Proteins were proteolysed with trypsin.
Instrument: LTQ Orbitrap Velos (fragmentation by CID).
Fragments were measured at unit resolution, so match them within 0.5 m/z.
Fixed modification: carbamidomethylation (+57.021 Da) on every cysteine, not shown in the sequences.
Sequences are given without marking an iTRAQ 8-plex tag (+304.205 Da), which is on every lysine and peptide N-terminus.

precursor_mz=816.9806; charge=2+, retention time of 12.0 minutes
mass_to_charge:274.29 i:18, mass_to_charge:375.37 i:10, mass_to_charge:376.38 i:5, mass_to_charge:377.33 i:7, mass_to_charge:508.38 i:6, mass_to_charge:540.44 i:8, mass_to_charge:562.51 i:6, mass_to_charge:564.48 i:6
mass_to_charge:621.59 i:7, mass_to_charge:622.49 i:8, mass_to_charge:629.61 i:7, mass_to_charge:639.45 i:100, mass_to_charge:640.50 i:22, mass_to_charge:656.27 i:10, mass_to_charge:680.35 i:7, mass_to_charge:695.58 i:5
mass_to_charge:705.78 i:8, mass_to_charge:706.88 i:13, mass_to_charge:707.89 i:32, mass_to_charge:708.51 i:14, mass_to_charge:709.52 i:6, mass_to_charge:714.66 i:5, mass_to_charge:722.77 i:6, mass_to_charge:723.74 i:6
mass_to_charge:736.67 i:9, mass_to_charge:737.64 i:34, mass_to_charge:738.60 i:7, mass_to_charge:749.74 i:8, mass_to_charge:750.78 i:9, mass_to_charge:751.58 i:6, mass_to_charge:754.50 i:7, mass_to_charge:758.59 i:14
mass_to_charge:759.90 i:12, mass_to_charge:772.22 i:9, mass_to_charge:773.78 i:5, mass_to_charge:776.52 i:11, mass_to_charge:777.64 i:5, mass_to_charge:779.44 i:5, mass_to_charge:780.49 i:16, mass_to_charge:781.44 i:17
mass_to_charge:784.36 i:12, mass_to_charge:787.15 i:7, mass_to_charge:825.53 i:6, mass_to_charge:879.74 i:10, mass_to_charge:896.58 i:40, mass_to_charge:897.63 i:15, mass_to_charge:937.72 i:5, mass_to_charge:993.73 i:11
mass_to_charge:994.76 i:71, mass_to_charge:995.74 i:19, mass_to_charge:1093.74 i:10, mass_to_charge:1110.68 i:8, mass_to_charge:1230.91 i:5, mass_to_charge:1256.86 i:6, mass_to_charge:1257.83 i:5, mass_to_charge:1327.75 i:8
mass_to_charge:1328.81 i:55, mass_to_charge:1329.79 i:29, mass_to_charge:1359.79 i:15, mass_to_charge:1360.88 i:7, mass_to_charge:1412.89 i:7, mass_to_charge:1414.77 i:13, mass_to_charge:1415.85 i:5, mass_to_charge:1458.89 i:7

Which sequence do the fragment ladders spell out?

For precursor m/z 816.9806 and charge 2+: neutral mass 1631.947 Da.

Here is the y series, read from the C-terminus and starting from water plus a proton (19.018):
y2 274.29: +255.27 = perhaps R + V (order unknown)
y4 540.44: +266.15 = perhaps E + H (order unknown)
y5 639.45: +99.01 = V
y6 754.50: +115.05 = D
y7 825.53: +71.03 = A
y8 896.58: +71.05 = A
Delta (MH+ - last y): 736.37 = K(+304.21) with the terminal +304.21

b series read N-terminus first; origin at a proton (1.007):
b1 737.64: +736.63 = K(+304.21) with the terminal +304.21
b3 879.74: +142.10 = perhaps A + A
b4 994.76: +115.02 = D
b5 1093.74: +98.98 = V
b6 1230.91: +137.17 = H
b7 1359.79: +128.88 = E
b8 1458.89: +99.10 = V
From the final b ion to the full peptide (MH+, water subtracted): 156.05 = R

Assigned peptide KAADVHEVR, theoretical mass 1631.957 Da.

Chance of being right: 99%
Peak assignments: y5 at 639.45, b4 at 994.76, y8 at 896.58, b1 at 737.64, y5 13C at 640.50, b4 13C at 995.74, y2 at 274.29, b7 at 1359.79, y8 13C at 897.63, b3 at 879.74, b5 at 1093.74, y4 at 540.44, y5-17 at 622.49, b1 13C at 738.60, b7 13C at 1360.88, b8 at 1458.89, y5-18 at 621.59, y6 at 754.50, y7 at 825.53, b6 at 1230.91